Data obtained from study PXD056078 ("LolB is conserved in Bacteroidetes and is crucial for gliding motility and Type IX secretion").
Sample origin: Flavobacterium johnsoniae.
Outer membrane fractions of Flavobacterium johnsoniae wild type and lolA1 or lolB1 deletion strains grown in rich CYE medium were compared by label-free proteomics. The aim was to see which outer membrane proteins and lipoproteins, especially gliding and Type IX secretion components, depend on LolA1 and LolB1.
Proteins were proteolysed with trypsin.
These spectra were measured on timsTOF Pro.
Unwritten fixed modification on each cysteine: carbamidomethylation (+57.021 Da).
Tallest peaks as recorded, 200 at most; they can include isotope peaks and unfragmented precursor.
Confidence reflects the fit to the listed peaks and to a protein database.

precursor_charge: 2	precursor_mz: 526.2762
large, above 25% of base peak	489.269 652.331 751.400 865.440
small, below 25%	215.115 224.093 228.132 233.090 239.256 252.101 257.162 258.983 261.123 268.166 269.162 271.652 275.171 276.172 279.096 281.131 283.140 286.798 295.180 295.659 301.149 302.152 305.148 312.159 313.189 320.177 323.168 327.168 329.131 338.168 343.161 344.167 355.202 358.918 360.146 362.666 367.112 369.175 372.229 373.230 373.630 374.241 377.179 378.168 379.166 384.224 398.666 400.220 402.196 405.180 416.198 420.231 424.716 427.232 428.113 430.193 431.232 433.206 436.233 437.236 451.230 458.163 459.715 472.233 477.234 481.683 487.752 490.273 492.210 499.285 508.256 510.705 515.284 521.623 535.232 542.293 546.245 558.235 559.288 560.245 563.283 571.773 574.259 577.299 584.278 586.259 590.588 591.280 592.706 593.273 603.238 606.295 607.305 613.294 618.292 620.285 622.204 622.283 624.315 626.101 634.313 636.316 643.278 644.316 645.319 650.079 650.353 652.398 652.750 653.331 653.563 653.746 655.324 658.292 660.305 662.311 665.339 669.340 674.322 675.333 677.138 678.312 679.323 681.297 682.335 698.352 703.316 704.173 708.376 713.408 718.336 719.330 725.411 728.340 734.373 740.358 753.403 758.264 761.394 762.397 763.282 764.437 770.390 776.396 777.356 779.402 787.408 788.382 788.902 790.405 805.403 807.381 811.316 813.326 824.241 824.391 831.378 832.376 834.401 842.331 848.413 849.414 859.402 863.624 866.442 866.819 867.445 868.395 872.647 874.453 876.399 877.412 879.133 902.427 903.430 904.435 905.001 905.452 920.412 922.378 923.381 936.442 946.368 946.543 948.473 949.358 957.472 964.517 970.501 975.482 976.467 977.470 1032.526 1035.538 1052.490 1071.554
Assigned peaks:
275.171: y2
374.241: y3
489.269: y4
652.331: y5
751.400: y6
865.440: y7
964.517: y8
301.149: b3
400.220: b4
563.283: b5
678.312: b6
257.162: y2-H2O
634.313: y5-H2O
734.373: y6-NH3
848.413: y7-NH3
424.716: y7-NH3++
283.140: b3-H2O
660.305: b6-H2O
279.096: internal YD
313.189: internal VNV
343.161: internal DVQ
378.168: internal VYD
477.234: internal VYDV
492.210: internal NVYD
276.172: y2 13C
302.152: b3 13C
344.167: internal DVQ 13C
490.273: y4 13C
653.331: y5 13C
849.414: y7-NH3 13C
866.442: y7 13C
867.445: y7 13C2
Best match: SVNVYDVQK
Confidence in the match: very high
Modified residues: none
Calculated monoisotopic mass: 1050.5346 Da
Bond coverage: 7 of 8
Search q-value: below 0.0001
Order taken from the database: Q8-K9